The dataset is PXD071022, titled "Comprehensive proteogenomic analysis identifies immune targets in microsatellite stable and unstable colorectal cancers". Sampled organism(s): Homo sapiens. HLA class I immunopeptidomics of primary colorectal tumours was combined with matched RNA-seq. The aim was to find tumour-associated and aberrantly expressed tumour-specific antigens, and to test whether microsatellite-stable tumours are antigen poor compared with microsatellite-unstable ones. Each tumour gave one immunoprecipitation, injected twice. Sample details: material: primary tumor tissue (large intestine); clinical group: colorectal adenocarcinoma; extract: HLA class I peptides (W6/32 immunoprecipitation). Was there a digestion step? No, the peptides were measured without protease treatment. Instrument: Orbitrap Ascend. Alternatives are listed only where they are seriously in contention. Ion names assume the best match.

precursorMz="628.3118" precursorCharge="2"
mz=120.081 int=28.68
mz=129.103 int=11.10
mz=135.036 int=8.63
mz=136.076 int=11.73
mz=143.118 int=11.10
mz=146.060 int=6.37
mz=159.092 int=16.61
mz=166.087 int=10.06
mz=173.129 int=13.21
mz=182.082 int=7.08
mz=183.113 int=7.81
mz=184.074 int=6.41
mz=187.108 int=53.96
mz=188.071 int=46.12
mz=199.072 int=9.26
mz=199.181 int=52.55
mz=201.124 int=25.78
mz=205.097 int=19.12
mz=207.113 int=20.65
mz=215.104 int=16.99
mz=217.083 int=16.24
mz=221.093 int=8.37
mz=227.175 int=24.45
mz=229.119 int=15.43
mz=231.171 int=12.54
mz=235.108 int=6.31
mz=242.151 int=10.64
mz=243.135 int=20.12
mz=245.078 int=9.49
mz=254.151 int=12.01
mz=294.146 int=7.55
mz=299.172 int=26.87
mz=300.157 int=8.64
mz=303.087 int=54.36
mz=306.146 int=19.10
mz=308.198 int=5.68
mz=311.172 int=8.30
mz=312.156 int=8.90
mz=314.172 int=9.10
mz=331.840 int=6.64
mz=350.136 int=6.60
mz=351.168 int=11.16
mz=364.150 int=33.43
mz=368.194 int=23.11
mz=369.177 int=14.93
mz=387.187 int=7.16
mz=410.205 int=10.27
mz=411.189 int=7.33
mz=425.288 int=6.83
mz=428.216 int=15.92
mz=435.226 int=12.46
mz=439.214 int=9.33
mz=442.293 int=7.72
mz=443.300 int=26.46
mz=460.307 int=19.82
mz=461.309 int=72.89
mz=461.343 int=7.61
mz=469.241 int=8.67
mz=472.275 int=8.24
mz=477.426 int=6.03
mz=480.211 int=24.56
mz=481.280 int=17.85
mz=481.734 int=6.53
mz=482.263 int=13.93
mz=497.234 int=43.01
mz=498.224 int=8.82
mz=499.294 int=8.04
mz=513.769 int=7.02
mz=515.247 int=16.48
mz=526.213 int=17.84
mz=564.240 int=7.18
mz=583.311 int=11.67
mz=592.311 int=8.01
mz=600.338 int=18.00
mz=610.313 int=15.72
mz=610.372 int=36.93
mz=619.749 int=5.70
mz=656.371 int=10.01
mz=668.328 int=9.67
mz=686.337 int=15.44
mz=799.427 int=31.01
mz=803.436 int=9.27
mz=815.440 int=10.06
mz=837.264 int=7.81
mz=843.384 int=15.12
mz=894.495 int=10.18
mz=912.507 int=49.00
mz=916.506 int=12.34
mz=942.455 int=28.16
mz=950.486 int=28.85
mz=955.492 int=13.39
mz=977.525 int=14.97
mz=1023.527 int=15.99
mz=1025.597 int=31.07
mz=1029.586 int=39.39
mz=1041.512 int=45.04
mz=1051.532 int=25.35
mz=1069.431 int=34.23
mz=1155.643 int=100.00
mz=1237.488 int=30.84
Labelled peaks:
y1 +W 205.097
y2 +T 306.146
y6 843.384
y7 +V 942.455
y8 +V 1041.512
b2 +DV 215.104
b3 +V 314.172
b6 +VRS 656.371
b7 +F 803.436
b8 +M(ox) 950.486
b9 +T 1051.532
y8-CH4SO 977.525
a2 187.108
a9 1023.527
imm. F 120.081
imm. W 159.092
Proposed peptide: DVVVRSFM(ox)TW
Conf.: confident, 99%
Monoisotopic mass: 1254.6067 Da | Error: +1.9 ppm | Matched intensity: 19% | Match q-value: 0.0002 | Organism: Homo sapiens | Precursor neutral mass: 1254.609 Da